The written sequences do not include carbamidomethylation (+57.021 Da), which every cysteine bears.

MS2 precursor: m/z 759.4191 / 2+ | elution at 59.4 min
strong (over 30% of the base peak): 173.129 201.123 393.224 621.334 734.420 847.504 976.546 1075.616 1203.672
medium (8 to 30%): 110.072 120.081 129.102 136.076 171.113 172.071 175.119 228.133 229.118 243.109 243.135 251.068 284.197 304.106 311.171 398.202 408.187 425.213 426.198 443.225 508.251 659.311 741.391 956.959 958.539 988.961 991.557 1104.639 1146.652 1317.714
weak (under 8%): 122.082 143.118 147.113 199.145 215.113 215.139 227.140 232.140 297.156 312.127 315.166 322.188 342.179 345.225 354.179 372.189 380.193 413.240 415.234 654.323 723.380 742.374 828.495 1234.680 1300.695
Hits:
1. ISNQVELTEKSAAK: 90%
PTMs: none | Molecular formula: C64H112N18O24 | Mass error: +9.2 ppm | Intensity explained: 55% | Bonds covered: 8 of 13 | Neutral mass: 1516.824 Da | Stretches of unproven order: I1-S2, T8-A12
What each peak is:
129.102,y1-18
147.113,y1
173.129,a2
201.123,b2
215.139,internal LT
243.109,internal NQ
243.135,internal EL
297.156,b3-18
315.166,b3
342.179,internal NQV
415.234,y8-18(2+)
425.213,b4-18
426.198,b4-17
443.225,b4
654.323,b6-17
734.420,y7
847.504,y8
958.539,y9-18
976.546,y9
1075.616,y10
1203.672,y11
1300.695,b12
1317.714,y12

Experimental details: The biological source of the sample is Pocillopora acuta. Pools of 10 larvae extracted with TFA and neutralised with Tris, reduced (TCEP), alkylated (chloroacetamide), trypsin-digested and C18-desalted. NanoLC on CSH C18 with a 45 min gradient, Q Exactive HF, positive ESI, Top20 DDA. Digested with trypsin. Peptides were fragmented with HCD and the spectra were recorded on Q Exactive HF.